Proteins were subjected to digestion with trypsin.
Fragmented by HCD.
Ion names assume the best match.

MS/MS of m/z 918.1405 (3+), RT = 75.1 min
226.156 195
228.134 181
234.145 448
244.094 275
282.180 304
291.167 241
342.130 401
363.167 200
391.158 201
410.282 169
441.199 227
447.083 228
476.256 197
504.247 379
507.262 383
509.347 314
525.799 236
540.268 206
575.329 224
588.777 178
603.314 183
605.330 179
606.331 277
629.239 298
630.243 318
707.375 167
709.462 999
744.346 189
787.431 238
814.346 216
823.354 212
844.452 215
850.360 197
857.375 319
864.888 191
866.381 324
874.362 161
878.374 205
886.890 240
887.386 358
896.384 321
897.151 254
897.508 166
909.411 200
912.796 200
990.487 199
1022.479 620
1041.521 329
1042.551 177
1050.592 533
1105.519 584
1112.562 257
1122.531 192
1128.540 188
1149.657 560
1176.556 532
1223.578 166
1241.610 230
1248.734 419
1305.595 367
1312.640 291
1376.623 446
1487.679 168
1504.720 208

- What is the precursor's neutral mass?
  First m/z − 1.00728, then × 3: 2751.400 Da.

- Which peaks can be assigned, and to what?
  {"226.156": "b2+", "228.134": "internal VQ", "234.145": "y2+", "282.180": "internal PAL", "342.130": "internal PED", "410.282": "b4+", "441.199": "internal PEDV", "507.262": "y4+", "509.347": "b5+", "525.799": "b10++", "540.268": "internal PEDVV", "575.329": "b11++", "588.777": "y11++", "606.331": "y5+", "707.375": "y6+", "709.462": "b7+", "744.346": "y14-NH3++", "844.452": "b17-NH3++", "990.487": "y19-CH4SO++", "1022.479": "y19++", "1041.521": "y10-CH4SO+", "1050.592": "b10+", "1105.519": "y10+", "1112.562": "y11-CH4SO+", "1122.531": "y21++", "1149.657": "b11+", "1176.556": "y11+", "1248.734": "b12+", "1305.595": "y12+", "1312.640": "y13-CH4SO+", "1376.623": "y13+", "1487.679": "y14-NH3+"}

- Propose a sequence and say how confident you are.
  KPALVSIPEDVVQAEAGGM[Oxidation]HTVC[Carbamidomethyl]LSK, firm, 99%

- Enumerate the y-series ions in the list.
  y2, y4, y5, y6, y10, y11, y12, y13, y19 and y21.